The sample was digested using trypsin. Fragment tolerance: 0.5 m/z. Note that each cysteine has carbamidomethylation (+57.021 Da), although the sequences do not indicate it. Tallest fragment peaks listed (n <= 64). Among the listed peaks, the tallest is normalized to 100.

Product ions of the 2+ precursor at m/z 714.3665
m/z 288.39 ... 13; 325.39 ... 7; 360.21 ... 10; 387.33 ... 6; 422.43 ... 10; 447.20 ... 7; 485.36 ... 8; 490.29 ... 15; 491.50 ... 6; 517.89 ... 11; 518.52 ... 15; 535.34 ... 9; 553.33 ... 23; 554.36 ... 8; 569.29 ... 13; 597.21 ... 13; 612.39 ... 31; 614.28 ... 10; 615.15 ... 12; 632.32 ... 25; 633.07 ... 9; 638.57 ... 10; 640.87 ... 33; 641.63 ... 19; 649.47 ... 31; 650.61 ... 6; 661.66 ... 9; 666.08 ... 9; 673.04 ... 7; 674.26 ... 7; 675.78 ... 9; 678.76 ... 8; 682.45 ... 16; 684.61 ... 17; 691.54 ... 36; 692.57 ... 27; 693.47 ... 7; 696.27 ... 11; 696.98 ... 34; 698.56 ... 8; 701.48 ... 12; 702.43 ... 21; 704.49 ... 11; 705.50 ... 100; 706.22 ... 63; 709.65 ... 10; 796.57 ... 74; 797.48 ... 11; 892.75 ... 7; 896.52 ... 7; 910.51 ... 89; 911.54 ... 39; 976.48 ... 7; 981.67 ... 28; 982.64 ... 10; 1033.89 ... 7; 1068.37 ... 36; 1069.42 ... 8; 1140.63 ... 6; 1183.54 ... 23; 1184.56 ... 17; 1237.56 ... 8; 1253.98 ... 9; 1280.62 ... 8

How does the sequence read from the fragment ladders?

Precursor at m/z 714.3665 and 2+, hence neutral mass 1426.718 Da.

In the y series, reading runs from the C-terminus and begins at water plus a proton (19.018):
y2 288.39: +269.37 = perhaps L/I + R (order unknown)
y3 387.33: +98.94 = V
y5 612.39: +225.06 = perhaps K/Q + P (order unknown)
y6 709.65: +97.26 = P
y7 796.57: +86.92 = S
y8 910.51: +113.94 = N
y9 981.67: +71.16 = A
y10 1068.37: +86.70 = S
y11 1183.54: +115.17 = D
y12 1280.62: +97.08 = P
Spacing between the final y ion and MH+: 147.11 = F

Starting from a proton (1.007), the b series reads from the N-terminus:
b? 360.21: +359.20 = an unresolved gap
b? 447.20: +86.99 = S
b? 518.52: +71.32 = A
b? 632.32: +113.80 = N
b? 1140.63: +508.31 = an unresolved gap
The gap from the last b ion to the whole peptide (MH+, less water) is 269.09, which corresponds to perhaps L/I + R (order unknown)

Reading, N- to C-terminus: FPDSANSP<225.06>V<269.37> (unresolved stretches are given as masses).

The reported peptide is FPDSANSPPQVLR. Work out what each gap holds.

225.06: PQ, 225.111 by calculation
269.37: LR, 269.185 by calculation
Whole peptide: calculated 1426.720 Da, measured 1426.718.

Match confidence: 0.99
Interpreted peaks:
  288.39 y2
  387.33 y3
  612.39 y5
  709.65 y6
  796.57 y7
  910.51 y8
  981.67 y9
  1068.37 y10
  1183.54 y11
  1280.62 y12
  640.87 y12^2
  360.21 b3
  447.20 b4
  518.52 b5
  632.32 b6
  1140.63 b11
  892.75 y8-H2O
  614.28 b6-H2O
  615.15 b6-NH3
  701.48 b7-H2O
  702.43 b7-NH3
  896.52 b9-NH3
  490.29 a5
  705.50 precursor-H2O^2
  706.22 precursor-NH3^2
  797.48 y7 13C
  911.54 y8 13C
  982.64 y9 13C
  1069.42 y10 13C
  1184.56 y11 13C